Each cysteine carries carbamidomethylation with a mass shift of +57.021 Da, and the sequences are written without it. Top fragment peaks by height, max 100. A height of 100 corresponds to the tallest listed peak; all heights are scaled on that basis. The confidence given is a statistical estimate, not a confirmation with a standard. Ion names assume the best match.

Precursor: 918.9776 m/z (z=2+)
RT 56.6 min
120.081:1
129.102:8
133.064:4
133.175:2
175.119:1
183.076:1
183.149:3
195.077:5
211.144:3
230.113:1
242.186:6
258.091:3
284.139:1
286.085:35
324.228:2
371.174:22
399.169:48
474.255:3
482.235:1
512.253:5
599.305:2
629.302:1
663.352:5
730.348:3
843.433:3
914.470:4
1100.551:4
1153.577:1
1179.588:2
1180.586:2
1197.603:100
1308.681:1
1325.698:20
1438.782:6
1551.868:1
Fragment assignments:
ion	m/z
y1 +R	175.119
y4 +SYG	482.235
y5 +F	629.302
y6 +T	730.348
y7 +L	843.433
y8 +A	914.470
y9 +W	1100.551
y10 +P	1197.603
y10(2+)	599.305
y11 +K	1325.698
y11(2+)	663.352
y12 +L	1438.782
y13 +L	1551.868
b2 +[Formyl]-CP	286.085
b3 +L	399.169
b4 +L	512.253
y10-H2O	1179.588
y10-NH3	1180.586
y11-NH3	1308.681
a2	258.091
a3	371.174
internal PL-CO	183.149
internal PL	211.144
internal LK	242.186
internal PW	284.139
internal PLL	324.228
Imm-F	120.081
Peptide candidates:
1) [Formyl]-CPLLKPWALTFSYGR	90%
Mods: formylation on the N-terminus
Chemical formula: C87H129N21O21S
Error: +0.8 ppm
Species: Homo sapiens
Observed mass: 1835.941 Da

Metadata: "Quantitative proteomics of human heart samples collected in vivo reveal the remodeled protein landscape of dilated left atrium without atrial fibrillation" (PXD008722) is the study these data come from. Species sampled: Homo sapiens. The sample: material: right atrium biopsy; clinical group: mitral valve regurgitation; fraction: 8. Proteolytic enzyme: trypsin. Mass spectrometer Q Exactive, fragmentation HCD.